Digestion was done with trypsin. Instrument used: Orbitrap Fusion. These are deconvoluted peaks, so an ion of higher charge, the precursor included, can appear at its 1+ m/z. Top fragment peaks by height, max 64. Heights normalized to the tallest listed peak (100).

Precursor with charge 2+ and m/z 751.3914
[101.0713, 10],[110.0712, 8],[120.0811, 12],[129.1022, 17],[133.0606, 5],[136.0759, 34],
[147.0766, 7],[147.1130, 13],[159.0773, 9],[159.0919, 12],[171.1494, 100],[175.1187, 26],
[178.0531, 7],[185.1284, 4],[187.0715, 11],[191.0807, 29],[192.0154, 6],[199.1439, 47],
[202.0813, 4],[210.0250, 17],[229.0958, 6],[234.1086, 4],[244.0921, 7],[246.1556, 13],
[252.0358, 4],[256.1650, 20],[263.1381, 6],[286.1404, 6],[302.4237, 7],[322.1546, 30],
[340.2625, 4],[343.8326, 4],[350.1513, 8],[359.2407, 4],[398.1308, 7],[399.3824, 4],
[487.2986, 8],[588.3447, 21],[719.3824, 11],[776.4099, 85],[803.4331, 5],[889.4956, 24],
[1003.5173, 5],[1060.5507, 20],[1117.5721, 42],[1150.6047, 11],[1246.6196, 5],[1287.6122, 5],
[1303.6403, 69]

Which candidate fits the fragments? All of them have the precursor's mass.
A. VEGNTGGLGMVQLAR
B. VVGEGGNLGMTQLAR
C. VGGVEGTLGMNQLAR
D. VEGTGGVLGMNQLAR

Choice B, VVGEGGNLGMTQLAR.

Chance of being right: 99%
Peak labels: 101.0713 is immonium Q; 159.0773 is int(GE-CO); 171.1494 is a2; 175.1187 is y1; 185.1284 is int(LA); 187.0715 is int(GE); 199.1439 is b2; 244.0921 is int(GEG); 246.1556 is y2; 256.1650 is b3; 286.1404 is int(VGE); 359.2407 is y3; 487.2986 is y4; 588.3447 is y5; 719.3824 is y6; 776.4099 is y7; 889.4956 is y8; 1060.5507 is y10; 1117.5721 is y11; 1246.6196 is y12; 1303.6403 is y13